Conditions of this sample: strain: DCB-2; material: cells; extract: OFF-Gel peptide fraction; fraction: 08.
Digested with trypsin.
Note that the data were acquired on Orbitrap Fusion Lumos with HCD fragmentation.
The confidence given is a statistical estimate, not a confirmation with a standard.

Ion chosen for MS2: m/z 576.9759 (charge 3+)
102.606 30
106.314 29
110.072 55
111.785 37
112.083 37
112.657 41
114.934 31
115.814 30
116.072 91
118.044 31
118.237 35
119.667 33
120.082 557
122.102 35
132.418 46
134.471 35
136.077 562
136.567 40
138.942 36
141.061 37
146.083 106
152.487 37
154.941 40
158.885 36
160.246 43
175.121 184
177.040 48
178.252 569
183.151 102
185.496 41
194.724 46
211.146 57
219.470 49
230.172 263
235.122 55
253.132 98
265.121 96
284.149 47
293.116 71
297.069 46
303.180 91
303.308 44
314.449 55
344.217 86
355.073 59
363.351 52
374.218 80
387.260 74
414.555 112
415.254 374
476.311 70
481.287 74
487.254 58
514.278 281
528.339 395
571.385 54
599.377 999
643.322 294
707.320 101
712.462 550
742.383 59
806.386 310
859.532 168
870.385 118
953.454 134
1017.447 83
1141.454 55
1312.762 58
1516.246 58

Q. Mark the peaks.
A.
175.121,y1 +R
303.180,y2 +Q
374.218,y3 +A
707.320,y6 +EGM(ox)
870.385,y7 +Y
1017.447,y8 +F
344.217,b1 +(tmt)-N
415.254,b2 +A
528.339,b3 +L
599.377,b4 +A
712.462,b5 +L
859.532,b6 +F
514.278,y5-CH4SO
643.322,y6-CH4SO
806.386,y7-CH4SO
953.454,y8-CH4SO
387.260,a2
571.385,a4
265.121,YE-CO internal
293.116,YE internal
120.082,immonium F
136.077,immonium Y
230.172,cleaved tag

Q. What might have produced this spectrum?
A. (tmt)-NALALFYEGM(ox)AQR
Probability: 99%

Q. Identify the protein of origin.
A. GHMP kinase (Dhaf_1308, B8G246), residues 205 to 217.

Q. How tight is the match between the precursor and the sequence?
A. The calculated value is m/z 576.9695, and the resulting error is +11.0 ppm.

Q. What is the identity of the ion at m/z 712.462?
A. That's b5 at m/z 712.462, in other words the first 5 residues (NALAL), charge 1+.

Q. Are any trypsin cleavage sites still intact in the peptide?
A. Count: 0.